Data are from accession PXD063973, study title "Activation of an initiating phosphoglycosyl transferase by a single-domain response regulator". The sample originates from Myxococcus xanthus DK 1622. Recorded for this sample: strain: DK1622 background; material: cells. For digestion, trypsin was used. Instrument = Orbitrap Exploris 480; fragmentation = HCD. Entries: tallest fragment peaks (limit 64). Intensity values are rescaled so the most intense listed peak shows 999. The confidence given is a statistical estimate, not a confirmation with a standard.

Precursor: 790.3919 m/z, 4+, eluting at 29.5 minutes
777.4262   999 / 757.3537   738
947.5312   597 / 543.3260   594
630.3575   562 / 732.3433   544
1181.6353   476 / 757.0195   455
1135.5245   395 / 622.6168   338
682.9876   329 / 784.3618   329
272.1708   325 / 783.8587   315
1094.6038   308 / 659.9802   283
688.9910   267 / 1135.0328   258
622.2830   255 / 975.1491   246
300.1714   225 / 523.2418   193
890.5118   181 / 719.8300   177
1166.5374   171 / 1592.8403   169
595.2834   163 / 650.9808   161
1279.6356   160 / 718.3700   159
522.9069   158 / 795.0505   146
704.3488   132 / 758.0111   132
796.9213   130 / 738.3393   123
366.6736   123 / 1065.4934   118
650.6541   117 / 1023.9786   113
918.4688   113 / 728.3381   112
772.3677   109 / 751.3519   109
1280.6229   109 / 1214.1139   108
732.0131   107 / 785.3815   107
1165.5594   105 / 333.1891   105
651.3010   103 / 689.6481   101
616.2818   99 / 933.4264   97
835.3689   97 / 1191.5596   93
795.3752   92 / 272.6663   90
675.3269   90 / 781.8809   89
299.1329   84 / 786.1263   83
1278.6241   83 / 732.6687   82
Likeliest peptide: HVTGEAHPPDYPHQPSNISFGIFSPLTGR - secure, 99%
PTMs: none; Elemental formula: C143H208N40O42; Precursor mass error: +0.5 ppm; Share of listed intensity explained: 70%; Bonds covered: 14 of 28
Fragment matches:
mz,ion
299.1329,int. PSN
333.1891,y3
366.6736,b7++
522.9069,b14+++
523.2418,b14+++ 13C
543.3260,y5
595.2834,b6
622.2830,b17+++
622.6168,b17+++ 13C
630.3575,y6
651.3010,b12++
659.9802,b18+++
688.9910,b19+++
704.3488,a7
719.8300,b13++
732.3433,b7
757.0195,b21+++
757.3537,b21+++ 13C
777.4262,y7
783.8587,b14++
784.3618,b14++ 13C
786.1263,precursor-NH3++++
796.9213,y15++
890.5118,y8
947.5312,y9
1023.9786,b19-H2O++
1094.6038,y10
1135.0328,b21++
1135.5245,b21++ 13C
1181.6353,y11
1191.5596,b22++
1214.1139,y22++
1592.8403,y15